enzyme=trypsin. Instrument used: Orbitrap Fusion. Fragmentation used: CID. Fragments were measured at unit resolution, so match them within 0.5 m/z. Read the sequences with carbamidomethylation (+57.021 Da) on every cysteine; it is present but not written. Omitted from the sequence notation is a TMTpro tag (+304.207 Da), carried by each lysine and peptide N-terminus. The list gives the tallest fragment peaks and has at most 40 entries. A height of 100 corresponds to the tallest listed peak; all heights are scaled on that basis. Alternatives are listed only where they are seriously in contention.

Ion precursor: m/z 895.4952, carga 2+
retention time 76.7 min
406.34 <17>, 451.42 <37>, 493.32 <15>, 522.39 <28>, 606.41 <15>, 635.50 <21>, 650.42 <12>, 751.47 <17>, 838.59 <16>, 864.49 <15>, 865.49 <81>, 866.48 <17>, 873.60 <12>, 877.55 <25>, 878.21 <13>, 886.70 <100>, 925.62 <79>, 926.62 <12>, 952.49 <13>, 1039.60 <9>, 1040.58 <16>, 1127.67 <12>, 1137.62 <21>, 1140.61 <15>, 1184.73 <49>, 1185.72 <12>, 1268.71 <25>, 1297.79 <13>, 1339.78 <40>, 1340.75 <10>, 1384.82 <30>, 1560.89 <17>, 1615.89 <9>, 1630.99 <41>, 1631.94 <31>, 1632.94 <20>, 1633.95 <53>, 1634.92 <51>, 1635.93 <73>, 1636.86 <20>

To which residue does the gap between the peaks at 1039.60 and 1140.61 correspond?
The gap comes to 101.01. The residue that fits is threonine (T), residue mass 101.05.

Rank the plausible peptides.
TSLGSDSSTQAK [confident]

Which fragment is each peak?
451.42 (y1 +K), 522.39 (y2 +A), 650.42 (y3 +Q), 751.47 (y4 +T), 838.59 (y5 +S), 925.62 (y6 +S), 1040.58 (y7 +D), 1127.67 (y8 +S), 1184.73 (y9 +G), 1297.79 (y10 +L), 1384.82 (y11 +S), 406.34 (b1 +T), 493.32 (b2 +S), 606.41 (b3 +L), 865.49 (b6 +GSD), 952.49 (b7 +S), 1039.60 (b8 +S), 1140.61 (b9 +T), 1268.71 (b10 +Q), 1339.78 (b11 +A), 635.50 (a4), 886.70 (precursor-H2O 2+), 866.48 (b6 M+1), 926.62 (y6 M+1), 1185.72 (y9 M+1), 1340.75 (b11 M+1)